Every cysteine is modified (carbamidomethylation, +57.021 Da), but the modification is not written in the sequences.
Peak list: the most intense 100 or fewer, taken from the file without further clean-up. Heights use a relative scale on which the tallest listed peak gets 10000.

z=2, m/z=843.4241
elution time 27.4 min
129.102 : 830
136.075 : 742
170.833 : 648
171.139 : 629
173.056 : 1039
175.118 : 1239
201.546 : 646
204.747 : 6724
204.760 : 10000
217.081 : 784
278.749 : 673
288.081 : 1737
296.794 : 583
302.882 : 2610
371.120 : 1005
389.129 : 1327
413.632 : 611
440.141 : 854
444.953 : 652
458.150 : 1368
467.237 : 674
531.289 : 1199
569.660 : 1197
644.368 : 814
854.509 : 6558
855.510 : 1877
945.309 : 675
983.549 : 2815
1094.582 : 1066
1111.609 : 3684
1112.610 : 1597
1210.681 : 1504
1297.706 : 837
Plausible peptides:
1. N[Deamidated]GDTSVQEPLLNLER (0.98)
Chemical formula: C70H116N20O28; Theoretical neutral mass: 1684.8268 Da; Precursor error: +4.1 ppm; Explained intensity: 51%; Bonds covered: 10 of 14; Taxon: Mus musculus; Order not fixed by the main ion series: N1-G2, P9-L10, N12-E14
Marked peaks: 175.118 (y1); 531.289 (y4); 644.368 (y5); 854.509 (y7); 983.549 (y8); 1111.609 (y9); 1210.681 (y10); 1297.706 (y11); 173.056 (b2); 288.081 (b3); 389.129 (b4); 1094.582 (y9-NH3); 371.120 (b4-H2O); 458.150 (b5-H2O); 217.081 (int DT); 855.510 (y7 M+1); 1112.610 (y9 M+1)

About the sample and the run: Sample from Mus musculus. Sample details: genotype: wild type; treatment: IgG control pull-down. enzyme=trypsin. Instrument: Q Exactive (fragmentation by HCD).